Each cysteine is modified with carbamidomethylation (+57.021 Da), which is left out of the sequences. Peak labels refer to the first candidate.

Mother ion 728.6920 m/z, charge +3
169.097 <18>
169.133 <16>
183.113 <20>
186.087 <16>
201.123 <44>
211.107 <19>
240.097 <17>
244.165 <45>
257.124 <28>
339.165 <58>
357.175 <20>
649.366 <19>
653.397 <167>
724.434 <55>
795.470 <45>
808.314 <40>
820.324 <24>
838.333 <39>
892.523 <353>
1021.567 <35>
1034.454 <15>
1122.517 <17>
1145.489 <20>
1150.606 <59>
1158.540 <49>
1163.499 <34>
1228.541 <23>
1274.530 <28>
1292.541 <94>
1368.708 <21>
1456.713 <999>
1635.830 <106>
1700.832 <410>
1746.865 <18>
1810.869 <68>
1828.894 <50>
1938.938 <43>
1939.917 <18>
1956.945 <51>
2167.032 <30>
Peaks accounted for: 244.165 [y2], 653.397 [y6], 724.434 [y7], 795.470 [y8], 820.324 [b7-H2O], 838.333 [b7], 892.523 [y9], 1021.567 [y10], 1034.454 [b9], 1145.489 [b10-H2O], 1150.606 [y11], 1163.499 [b10], 1228.541 [b11-CH4SO], 1274.530 [b11-H2O], 1292.541 [b11]
Possible identities:
  EVQQPSM[+15.9949]PVEEPAAPAQLPK with a sodium ion in place of a proton (+21.982 Da); the site is not settled, probability 40%
Observed mass: 2183.054 Da

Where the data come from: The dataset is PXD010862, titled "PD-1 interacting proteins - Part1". In terms of species, the sample is from Mus musculus. The study identifies proteins interacting with the coinhibitory receptor PD-1 in primary mouse CD4+ effector T cells by affinity purification of endogenously Twin-Strep-tagged PD-1 followed by mass spectrometry. Cells from PD-1-OST knock-in mice and from wild-type control mice were left unstimulated or treated with pervanadate for 2, 5 or 15 min, in three independent biological replicates. Recorded for this sample: material: CD4+ effector T cells; extract: Strep-Tactin affinity purification of PD-1 complexes. Protease used: trypsin. Data were collected on Orbitrap Fusion Lumos. Processing: isotope clusters collapsed and converted to charge 1; other peaks left as measured.